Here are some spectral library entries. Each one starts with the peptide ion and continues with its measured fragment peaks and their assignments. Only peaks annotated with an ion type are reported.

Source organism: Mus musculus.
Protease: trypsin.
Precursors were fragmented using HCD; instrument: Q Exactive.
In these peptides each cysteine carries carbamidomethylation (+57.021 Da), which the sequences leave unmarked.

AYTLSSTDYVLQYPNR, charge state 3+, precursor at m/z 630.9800
(136.076 100) immonium Y
(175.118 23) y1
(187.144 26) internal TL-CO
(193.611 3) y3++
(201.124 8) internal LS
(207.113 49) a2
(212.103 5) internal PN
(213.160 3) internal VL
(215.139 12) internal TL
(235.108 19) b2
(242.150 11) internal LQ
(272.135 10) y2-NH3
(279.098 4) internal DY
(289.158 3) y2
(318.143 17) b3-H2O
(336.153 16) b3
(369.188 23) y3-NH3
(378.165 3) internal DYV
(386.214 56) y3
(391.145 3) internal SSTD
(431.227 8) b4-H2O
(532.251 4) y4-NH3
(549.278 53) y4
(660.316 18) y5-NH3
(677.336 49) y5
(773.396 4) y6-NH3
(790.421 62) y6
(821.366 8) b8-H2O
(889.492 17) y7
(984.435 3) b9-H2O
(1052.558 9) y8
(1442.699 4) y12
Probability: 0.99

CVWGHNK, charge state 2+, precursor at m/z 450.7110
(129.103 24) y1-H2O
(130.086 11) y1-NH3
(133.043 18) a1
(147.112 11) y1
(159.092 11) immonium W
(232.112 100) a2
(260.106 5) b2
(261.155 14) y2
(381.169 13) internal WGH
(398.212 14) y3
(455.234 18) y4
(495.210 5) internal WGHN
(641.317 24) y5
Probability: 0.95